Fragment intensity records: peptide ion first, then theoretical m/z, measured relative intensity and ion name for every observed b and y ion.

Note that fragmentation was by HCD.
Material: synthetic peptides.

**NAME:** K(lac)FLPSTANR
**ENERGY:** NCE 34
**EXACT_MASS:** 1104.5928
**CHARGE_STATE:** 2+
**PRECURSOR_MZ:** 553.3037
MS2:
175.12 <0.08> y1
289.16 <0.01> y2
323.17 <0.06> y6 2+
348.19 <0.31> b2
360.20 <0.01> y3
379.71 <0.01> y7 2+
461.25 <0.02> y4
461.28 <0.21> b3
548.28 <0.06> y5
645.33 <1.00> y6
758.42 <0.38> y7
905.48 <0.13> y8

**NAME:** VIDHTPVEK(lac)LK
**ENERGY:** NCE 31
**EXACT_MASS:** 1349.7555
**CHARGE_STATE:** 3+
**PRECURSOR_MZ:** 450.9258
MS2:
147.11 <0.63> y1
213.16 <0.33> b2
233.13 <0.15> b4 2+
260.20 <0.33> y2
283.65 <0.02> b5 2+
328.19 <0.08> b3
381.71 <0.02> b7 2+
393.24 <0.42> y6 2+
446.23 <0.03> b8 2+
460.31 <0.23> y3
465.25 <0.16> b4
512.30 <0.33> y8 2+
546.29 <0.08> b9 2+
566.29 <0.23> b5
569.81 <0.54> y9 2+
589.36 <0.64> y4
626.35 <0.54> y10 2+
663.35 <0.09> b6
785.48 <1.00> y6
886.52 <0.37> y7
891.46 <0.03> b8
1023.58 <0.03> y8

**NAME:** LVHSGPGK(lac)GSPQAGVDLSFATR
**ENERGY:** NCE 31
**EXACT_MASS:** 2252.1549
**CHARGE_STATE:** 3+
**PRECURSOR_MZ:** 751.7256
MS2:
175.12 <0.31> y1
213.16 <0.35> b2
276.17 <0.10> y2
347.20 <0.08> y3
347.70 <0.01> y6 2+
350.22 <0.12> b3
405.21 <0.02> y7 2+
424.73 <0.18> b8 2+
453.25 <0.21> b9 2+
454.75 <0.02> y8 2+
494.27 <0.39> y4
496.76 <0.09> b10 2+
545.29 <0.07> b11 2+
581.30 <0.47> y5
582.80 <0.01> y11 2+
631.33 <0.66> y12 2+
644.84 <0.10> b13 2+
648.35 <0.09> b7
673.35 <0.18> b14 2+
674.85 <0.01> y13 2+
694.39 <0.41> y6
722.88 <0.05> b15 2+
809.42 <0.81> y7
848.46 <0.28> b8
905.48 <0.20> b9
908.48 <0.14> y8
952.48 <0.01> y19 2+
965.51 <1.00> y9
992.52 <0.65> b10
1036.54 <0.87> y10
1089.57 <0.03> b11
1164.60 <0.13> y11
1217.63 <0.07> b12
1261.65 <0.23> y12
1288.66 <0.01> b13
1345.69 <0.08> b14
1405.71 <0.02> y14

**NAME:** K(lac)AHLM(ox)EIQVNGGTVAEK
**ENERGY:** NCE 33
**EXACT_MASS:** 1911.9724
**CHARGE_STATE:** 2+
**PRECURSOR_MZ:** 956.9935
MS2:
147.11 <0.28> y1
272.16 <0.12> b2
276.16 <0.28> y2
347.19 <0.59> y3
409.22 <1.00> b3
446.26 <0.23> y4
520.27 <0.11> b8 2+
522.30 <0.38> b4
547.31 <0.12> y5
569.80 <0.06> b9 2+
604.33 <0.09> y6
655.33 <0.09> b11 2+
661.35 <0.27> y7
669.34 <0.13> b5
683.84 <0.02> b12 2+
775.39 <0.39> y8
798.38 <0.26> b6
821.42 <0.19> y15 2+
874.46 <0.22> y9
911.47 <0.34> b7
1002.52 <0.22> y10
1039.52 <0.42> b8
1115.61 <0.16> y11
1138.59 <0.29> b9
1244.65 <0.17> y12
1252.64 <0.08> b10
1309.66 <0.05> b11
1366.68 <0.06> b12
1391.68 <0.14> y13
1467.73 <0.06> b13
1504.77 <0.07> y14
1566.79 <0.03> b14

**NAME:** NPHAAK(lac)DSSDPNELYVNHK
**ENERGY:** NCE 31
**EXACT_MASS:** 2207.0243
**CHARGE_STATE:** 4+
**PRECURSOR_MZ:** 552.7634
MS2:
147.11 <0.09> y1
212.10 <0.50> b2
284.17 <0.20> y2
330.68 <0.18> y5 2+
346.18 <0.10> b6 2+
349.16 <0.06> b3
387.22 <0.08> y6 2+
398.21 <0.33> y3
403.69 <0.13> b7 2+
420.20 <0.11> b4
439.21 <0.01> y11 3+
447.21 <0.09> b8 2+
451.74 <0.06> y7 2+
491.24 <0.20> b5
497.28 <0.22> y4
508.76 <0.11> y8 2+
557.29 <1.00> y9 2+
614.80 <0.08> y10 2+
653.79 <0.06> b12 2+
658.32 <0.10> y11 2+
660.35 <0.67> y5
691.35 <0.01> b6
701.83 <0.06> y12 2+
718.31 <0.08> b13 2+
759.35 <0.10> y13 2+
773.43 <0.26> y6
806.38 <0.11> b7
902.47 <0.23> y7
930.44 <0.01> y16 2+
1016.52 <0.12> y8
1095.47 <0.05> b10
1113.57 <0.22> y9
1228.60 <0.01> y10

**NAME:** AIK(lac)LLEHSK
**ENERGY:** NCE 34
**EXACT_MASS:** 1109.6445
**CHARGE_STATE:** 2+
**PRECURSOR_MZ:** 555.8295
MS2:
147.11 <0.22> y1
185.13 <0.22> b2
234.14 <0.25> y2
371.20 <0.36> y3
385.24 <0.53> b3
463.77 <0.39> y7 2+
498.33 <0.06> b4
500.25 <0.25> y4
520.31 <0.11> y8 2+
613.33 <0.55> y5
726.41 <0.85> y6
877.51 <0.02> b7
926.53 <1.00> y7
964.55 <0.03> b8